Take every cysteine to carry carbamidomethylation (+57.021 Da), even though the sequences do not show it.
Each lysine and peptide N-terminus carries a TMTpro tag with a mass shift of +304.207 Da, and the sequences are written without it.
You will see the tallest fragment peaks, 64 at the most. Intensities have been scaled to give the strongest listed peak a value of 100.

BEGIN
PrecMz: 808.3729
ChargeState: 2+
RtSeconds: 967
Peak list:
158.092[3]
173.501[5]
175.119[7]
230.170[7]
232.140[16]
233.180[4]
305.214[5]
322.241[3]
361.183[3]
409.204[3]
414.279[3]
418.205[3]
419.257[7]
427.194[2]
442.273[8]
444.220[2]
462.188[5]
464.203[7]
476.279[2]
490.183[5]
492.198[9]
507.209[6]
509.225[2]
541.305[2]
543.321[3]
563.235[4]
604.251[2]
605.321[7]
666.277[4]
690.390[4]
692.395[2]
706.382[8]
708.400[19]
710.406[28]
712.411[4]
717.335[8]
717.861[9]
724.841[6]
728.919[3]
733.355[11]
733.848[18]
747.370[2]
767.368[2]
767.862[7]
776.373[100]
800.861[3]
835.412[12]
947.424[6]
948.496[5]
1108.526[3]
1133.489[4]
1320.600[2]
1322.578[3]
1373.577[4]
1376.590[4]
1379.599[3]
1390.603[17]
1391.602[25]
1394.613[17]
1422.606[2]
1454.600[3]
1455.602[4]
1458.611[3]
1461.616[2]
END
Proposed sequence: NGETELCM(+15.99)EGR [99%]
Modifications: oxidation on M8; Molecular formula: C57[13C]7H107N17[15N]2O25S2; Intensity explained: 40%; Bond coverage: 9 of 10; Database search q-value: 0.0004; Stretches of unproven order: T4-E5
Assigned peaks: 158.092 is y1-NH3; 175.119 is y1; 232.140 is y2; 305.214 is whole tag; 361.183 is y3; 419.257 is b1; 444.220 is y4-CH4SO; 476.279 is b2; 604.251 is y5-CH4SO; 605.321 is b3; 717.335 is y6-CH4SO; 776.373 is prec-CH4SO 2+; 835.412 is b5; 947.424 is y8-CH4SO; 948.496 is b6; 1108.526 is b7; 1133.489 is y10-CH4SO; 1320.600 is b9-CH4SO

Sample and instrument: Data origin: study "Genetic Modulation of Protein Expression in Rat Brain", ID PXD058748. Organism(s): Rattus norvegicus. Experimental condition: material: whole brain. Enzymatic digestion was performed using trypsin. Fragment spectra were generated by HCD and measured on Orbitrap Fusion.